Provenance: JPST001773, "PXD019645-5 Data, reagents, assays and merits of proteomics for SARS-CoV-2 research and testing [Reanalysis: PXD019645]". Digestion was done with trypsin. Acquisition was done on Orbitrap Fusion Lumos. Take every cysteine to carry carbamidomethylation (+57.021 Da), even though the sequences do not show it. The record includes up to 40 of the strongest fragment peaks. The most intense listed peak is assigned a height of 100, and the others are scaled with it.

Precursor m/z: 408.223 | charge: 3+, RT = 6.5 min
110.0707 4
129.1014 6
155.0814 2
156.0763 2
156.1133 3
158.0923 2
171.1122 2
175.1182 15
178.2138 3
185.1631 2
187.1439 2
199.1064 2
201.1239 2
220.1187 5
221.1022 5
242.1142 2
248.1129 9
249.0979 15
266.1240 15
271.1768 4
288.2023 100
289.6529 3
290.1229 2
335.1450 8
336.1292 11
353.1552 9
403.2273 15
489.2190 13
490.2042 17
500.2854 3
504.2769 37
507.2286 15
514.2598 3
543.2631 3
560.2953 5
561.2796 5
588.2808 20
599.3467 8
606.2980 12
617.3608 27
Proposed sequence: QHSPGVLTDLR - 0.99
Mods: none | Theoretical neutral mass: 1221.6466 Da | Measured neutral mass: 1221.647 Da | Residues whose order the peaks leave open: Q1-H2, P4-G5
Interpreted peaks: immonium H at 110.0707, int PG at 155.0814, y1-NH3 at 158.0923, y1 at 175.1182, int SPG at 242.1142, b2-H2O at 248.1129, b2-NH3 at 249.0979, b2 at 266.1240, y2-NH3 at 271.1768, y2 at 288.2023, b3-H2O at 335.1450, b3-NH3 at 336.1292, b3 at 353.1552, y3 at 403.2273, b5-H2O at 489.2190, b5-NH3 at 490.2042, y4 at 504.2769, b5 at 507.2286, y5-H2O at 599.3467, b6 at 606.2980, y5 at 617.3608